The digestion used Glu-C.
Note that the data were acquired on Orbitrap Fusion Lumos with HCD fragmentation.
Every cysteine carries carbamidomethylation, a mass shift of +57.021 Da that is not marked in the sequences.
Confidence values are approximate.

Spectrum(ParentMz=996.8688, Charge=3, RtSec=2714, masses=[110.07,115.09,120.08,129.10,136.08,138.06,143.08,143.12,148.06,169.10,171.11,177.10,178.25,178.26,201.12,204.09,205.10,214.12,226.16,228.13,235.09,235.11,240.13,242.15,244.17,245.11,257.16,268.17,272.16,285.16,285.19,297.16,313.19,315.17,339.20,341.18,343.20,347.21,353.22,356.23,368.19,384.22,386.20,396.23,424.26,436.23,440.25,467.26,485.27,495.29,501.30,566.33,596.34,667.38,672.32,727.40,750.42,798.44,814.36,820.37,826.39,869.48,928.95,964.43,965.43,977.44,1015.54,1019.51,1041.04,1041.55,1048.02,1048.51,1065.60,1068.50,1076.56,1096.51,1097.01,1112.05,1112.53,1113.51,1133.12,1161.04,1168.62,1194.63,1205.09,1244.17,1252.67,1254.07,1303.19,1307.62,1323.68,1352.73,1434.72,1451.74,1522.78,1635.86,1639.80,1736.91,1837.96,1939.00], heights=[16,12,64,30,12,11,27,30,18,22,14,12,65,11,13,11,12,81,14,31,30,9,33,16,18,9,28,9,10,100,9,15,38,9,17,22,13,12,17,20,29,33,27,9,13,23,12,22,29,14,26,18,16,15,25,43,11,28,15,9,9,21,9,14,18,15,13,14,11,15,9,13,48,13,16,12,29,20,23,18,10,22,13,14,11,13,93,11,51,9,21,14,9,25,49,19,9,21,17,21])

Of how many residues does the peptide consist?
Length: 31 residues.

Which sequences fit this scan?
AAAAVTPAAIAAATTTLAQEEPVAAPEPKKE (0.99)

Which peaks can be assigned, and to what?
{"b4": 285.16, "b3": 214.12, "y26++": 1303.19, "y14": 1522.78, "y10": 1065.60, "y6": 727.40, "int(LAQ)": 313.19, "b5": 384.22, "int(PAA)": 240.13, "int(AV-CO)": 143.12, "b6": 485.27, "a4": 257.16, "y7": 798.44, "b2": 143.08, "y4": 501.30, "y13": 1451.74, "int(TPAA)": 341.18, "int(PA)": 169.10, "b6-H2O": 467.26, "y8": 869.48, "y18": 1939.00, "y12": 1323.68, "y16": 1736.91, "a5": 356.23, "y15": 1635.86, "y1": 148.06, "int(PVAA)": 339.20, "y17": 1837.96, "int(PAAI)": 353.22, "y21++": 1076.56, "y4-H2O++": 242.15, "y20++ isotope": 1041.55, "y11": 1194.63, "int(PAAIAA)": 495.29, "int(PK)": 226.16, "int(AV)": 171.11, "y27++": 1352.73, "int(PAAIA)": 424.26, "int(VT)": 201.12, "y23++": 1168.62, "int(AAVT)": 343.20, "a2": 115.09, "y20++": 1041.04, "int(AVT)": 272.16, "int(PVA)": 268.17, "int(AAAT)": 315.17, "y13-NH3": 1434.72}

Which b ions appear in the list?
b2, b3, b4, b5 and b6.

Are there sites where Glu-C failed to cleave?
The missed-cleavage count is 1, with no cut after E20.

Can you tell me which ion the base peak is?
What appears at m/z 285.16 is b4, namely the first 4 residues (AAAA), charge 1+.